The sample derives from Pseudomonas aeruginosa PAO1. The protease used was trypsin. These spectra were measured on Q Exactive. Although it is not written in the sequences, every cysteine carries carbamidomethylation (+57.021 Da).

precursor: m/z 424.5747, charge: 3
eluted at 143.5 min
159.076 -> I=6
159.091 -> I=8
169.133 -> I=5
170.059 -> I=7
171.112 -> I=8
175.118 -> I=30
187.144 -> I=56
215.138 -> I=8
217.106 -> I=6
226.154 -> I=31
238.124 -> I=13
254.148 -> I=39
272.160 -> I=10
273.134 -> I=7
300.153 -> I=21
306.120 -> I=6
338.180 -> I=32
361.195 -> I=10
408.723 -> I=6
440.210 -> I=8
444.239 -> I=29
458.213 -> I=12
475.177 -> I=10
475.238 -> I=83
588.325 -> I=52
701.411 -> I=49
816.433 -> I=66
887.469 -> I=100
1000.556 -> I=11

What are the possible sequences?
IGTIADLIHYR
Confidence in the match: near certain, 99%
Could also be: nothing close

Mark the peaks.
| m/z | ion |
|---|---|
| 159.076 | int. GT |
| 171.112 | b_2 |
| 175.118 | y_1 |
| 187.144 | int. TI-CO |
| 215.138 | int. TI |
| 238.124 | y_3 2+ |
| 254.148 | b_3-H2O |
| 272.160 | b_3 |
| 300.153 | int. IAD |
| 338.180 | y_2 |
| 408.723 | y_6 2+ |
| 444.239 | y_7 2+ |
| 458.213 | y_3-NH3 |
| 475.238 | y_3 |
| 588.325 | y_4 |
| 701.411 | y_5 |
| 816.433 | y_6 |
| 887.469 | y_7 |
| 1000.556 | y_8 |

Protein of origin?
3,4-dihydroxy-2-butanone 4-phosphate synthase (ribB, Q9HWX4), residues 189 to 199.

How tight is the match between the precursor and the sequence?
Error in ppm: -0.9 (calculated m/z 424.5751).